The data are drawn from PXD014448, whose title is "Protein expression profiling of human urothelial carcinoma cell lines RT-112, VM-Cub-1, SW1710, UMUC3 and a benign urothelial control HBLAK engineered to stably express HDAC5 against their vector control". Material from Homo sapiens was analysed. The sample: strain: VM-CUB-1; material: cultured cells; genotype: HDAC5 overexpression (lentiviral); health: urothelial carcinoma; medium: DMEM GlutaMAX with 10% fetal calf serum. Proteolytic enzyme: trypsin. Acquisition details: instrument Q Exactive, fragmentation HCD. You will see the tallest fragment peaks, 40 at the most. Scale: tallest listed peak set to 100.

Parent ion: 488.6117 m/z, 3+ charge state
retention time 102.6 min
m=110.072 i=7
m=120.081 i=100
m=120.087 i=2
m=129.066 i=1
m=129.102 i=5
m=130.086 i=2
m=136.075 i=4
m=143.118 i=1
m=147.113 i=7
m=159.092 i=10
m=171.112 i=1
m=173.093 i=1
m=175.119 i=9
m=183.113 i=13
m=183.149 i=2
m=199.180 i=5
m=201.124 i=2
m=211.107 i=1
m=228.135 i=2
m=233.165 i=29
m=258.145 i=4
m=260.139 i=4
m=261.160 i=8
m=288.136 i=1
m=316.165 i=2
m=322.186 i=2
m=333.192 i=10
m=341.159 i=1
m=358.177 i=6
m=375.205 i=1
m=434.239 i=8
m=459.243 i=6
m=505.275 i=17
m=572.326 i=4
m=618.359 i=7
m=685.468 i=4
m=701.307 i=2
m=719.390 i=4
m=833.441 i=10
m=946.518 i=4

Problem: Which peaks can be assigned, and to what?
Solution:
120.081,F immonium
233.165,a2
183.113,int LS-H2O
833.441,y6
175.119,y1
261.160,b2
110.072,H immonium
459.243,y3
258.145,int LSG
946.518,y7
719.390,y5
572.326,y4
228.135,int IN
201.124,int LS
322.186,y2
143.118,int GI-CO
171.112,int GI

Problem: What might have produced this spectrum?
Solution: FLSGIINFIHFR [99%]

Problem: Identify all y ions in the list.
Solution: y1, y2, y3, y4, y5, y6 and y7.

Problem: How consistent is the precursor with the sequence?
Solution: Calculated m/z: 488.6101; error: +3.3 ppm.